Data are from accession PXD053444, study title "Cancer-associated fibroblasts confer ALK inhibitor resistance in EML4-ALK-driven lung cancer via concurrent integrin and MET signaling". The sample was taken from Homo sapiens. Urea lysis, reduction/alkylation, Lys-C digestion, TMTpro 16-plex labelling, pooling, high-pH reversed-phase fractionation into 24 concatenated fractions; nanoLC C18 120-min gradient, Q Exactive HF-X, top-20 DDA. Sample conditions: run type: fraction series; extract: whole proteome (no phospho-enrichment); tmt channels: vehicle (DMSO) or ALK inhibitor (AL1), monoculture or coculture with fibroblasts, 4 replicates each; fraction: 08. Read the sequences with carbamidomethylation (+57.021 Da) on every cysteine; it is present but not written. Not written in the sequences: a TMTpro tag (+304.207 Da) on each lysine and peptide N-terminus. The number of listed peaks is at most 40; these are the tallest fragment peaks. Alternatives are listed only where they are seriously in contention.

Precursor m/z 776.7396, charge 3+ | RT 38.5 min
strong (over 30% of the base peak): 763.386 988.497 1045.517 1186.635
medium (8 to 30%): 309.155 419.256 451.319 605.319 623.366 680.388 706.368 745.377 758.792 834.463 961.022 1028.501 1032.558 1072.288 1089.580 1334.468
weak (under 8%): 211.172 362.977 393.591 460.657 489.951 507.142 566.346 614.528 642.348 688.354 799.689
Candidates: {"NGETGPQGPPGPTGPGGDK": "99%"}
PTMs: only the fixed ones
Precursor error: -1.4 ppm
Intensity explained: 82%
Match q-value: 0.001
Organism: Homo sapiens
Stretches of unproven order: G2-E3, P6-Q7, P12-T13, G14-P15
Fragment matches: 451.319 is y(1) +K, 566.346 is y(2) +D, 623.366 is y(3) +G, 680.388 is y(4) +G, 834.463 is y(6) +GP, 1032.558 is y(8) +PT, 1089.580 is y(9) +G, 1186.635 is y(10) +P, 642.348 is y(11)^2+ +P, 419.256 is b(1) +N, 605.319 is b(3) +GE, 706.368 is b(4) +T, 763.386 is b(5) +G, 988.497 is b(7) +PQ, 1045.517 is b(8) +G, 688.354 is b(4)-H2O, 745.377 is b(5)-H2O, 1028.501 is b(8)-NH3, 309.155 is internal GPPG